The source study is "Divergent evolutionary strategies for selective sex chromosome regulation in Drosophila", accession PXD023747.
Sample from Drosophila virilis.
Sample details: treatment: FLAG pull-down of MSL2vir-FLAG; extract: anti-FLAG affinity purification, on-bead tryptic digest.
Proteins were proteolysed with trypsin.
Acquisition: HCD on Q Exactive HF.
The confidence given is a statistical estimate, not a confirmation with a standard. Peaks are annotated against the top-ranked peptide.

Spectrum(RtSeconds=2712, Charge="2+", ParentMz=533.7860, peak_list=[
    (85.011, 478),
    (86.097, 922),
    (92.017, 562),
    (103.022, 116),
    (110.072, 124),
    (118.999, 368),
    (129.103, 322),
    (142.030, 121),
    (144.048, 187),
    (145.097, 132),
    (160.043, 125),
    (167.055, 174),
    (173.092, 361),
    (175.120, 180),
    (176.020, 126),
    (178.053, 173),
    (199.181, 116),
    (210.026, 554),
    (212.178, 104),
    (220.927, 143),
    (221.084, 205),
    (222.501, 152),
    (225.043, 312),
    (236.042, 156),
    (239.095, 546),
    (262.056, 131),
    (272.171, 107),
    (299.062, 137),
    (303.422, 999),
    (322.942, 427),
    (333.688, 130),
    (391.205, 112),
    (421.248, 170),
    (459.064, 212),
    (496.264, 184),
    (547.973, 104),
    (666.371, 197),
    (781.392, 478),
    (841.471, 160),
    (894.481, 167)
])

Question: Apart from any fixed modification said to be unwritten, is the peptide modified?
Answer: No.

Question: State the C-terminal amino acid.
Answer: The residue is arginine (R).

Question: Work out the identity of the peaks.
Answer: immonium L/I at 86.097; immonium H at 110.072; a(2) at 145.097; b(2) at 173.092; y(1) at 175.120; y(2) at 272.171; y(6)^2 at 333.688; y(7)^2 at 391.205; y(4) at 496.264; y(6) at 666.371; y(7) at 781.392; y(8) at 894.481

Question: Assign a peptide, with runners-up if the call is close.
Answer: ATIDGLHSPR (99%)

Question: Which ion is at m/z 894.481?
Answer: m/z 894.481 is assigned as y(8), that is, the last 8 residues (IDGLHSPR), charge 1+.